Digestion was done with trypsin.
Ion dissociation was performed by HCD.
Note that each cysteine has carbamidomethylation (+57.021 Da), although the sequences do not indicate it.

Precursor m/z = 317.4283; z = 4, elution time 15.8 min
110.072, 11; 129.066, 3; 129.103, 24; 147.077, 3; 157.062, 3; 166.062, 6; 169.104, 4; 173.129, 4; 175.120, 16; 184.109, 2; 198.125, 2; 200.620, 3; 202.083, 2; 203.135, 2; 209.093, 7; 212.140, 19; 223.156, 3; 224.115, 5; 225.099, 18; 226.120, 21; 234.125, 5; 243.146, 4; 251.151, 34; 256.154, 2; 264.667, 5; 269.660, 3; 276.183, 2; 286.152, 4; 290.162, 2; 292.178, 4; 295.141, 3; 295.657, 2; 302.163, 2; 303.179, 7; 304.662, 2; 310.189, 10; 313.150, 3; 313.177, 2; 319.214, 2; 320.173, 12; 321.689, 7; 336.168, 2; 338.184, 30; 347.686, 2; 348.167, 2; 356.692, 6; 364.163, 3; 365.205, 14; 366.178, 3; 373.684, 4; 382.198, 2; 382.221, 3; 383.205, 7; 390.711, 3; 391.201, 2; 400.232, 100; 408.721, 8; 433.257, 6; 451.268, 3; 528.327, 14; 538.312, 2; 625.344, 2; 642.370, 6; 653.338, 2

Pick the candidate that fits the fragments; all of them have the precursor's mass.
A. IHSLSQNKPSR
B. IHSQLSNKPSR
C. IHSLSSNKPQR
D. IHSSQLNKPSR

IHSLSSNKPQR, listed as C.

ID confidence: 99%
Annotated peaks: {"175.120": "y1+ +R", "303.179": "y2+ +Q", "400.232": "y3+ +P", "200.620": "y3++", "528.327": "y4+ +K", "264.667": "y4++", "642.370": "y5+ +N", "321.689": "y5++", "365.205": "y6++ +S", "408.721": "y7++ +S", "251.151": "b2+ +IH", "338.184": "b3+ +S", "451.268": "b4+ +L", "286.152": "y2-NH3+", "382.221": "y3-H2O+", "383.205": "y3-NH3+", "256.154": "y4-NH3++", "625.344": "y5-NH3+", "356.692": "y6-NH3++", "320.173": "b3-H2O+", "433.257": "b4-H2O+", "223.156": "a2+", "310.189": "a3+", "313.177": "prec-NH3++++", "198.125": "internal PQ-CO", "202.083": "internal SN", "225.099": "internal HS", "226.120": "internal PQ", "243.146": "internal NK", "110.072": "immonium H"}